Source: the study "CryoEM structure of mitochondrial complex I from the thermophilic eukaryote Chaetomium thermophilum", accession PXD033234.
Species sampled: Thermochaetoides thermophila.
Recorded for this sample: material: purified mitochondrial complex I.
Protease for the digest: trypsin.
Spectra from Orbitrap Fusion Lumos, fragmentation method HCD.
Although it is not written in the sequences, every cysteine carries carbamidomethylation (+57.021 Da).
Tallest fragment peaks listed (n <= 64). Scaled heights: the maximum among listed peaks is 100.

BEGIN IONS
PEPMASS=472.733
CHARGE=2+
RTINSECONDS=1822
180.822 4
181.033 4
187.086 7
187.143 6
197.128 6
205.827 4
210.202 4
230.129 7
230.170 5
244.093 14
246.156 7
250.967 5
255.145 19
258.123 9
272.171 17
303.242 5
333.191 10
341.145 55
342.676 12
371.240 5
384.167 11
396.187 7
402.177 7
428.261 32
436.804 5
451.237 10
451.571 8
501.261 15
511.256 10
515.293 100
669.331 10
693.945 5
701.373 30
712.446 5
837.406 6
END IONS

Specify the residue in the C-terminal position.
R, arginine.

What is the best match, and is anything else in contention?
1. GDAWSGVPR (0.99)

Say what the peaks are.
y2 = 272.17 | y3 = 371.24 | y4 = 428.26 | y5 = 515.29 | y6 = 701.37 | b3 = 244.09 | y2-NH3 = 255.15 | y6-NH3++ = 342.68 | internal VP = 197.13 | internal AW-CO = 230.13 | internal AW = 258.12 | internal AWSG = 402.18

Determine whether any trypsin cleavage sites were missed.
There are none.

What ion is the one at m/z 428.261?
Identity of m/z 428.261: y4 - the last 4 residues (GVPR), charge 1+.

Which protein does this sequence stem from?
Vacuolar protein sorting-associated protein 17 (CTHT_0037840, G0S876, Chaetomium thermophilum), residues 553 to 561.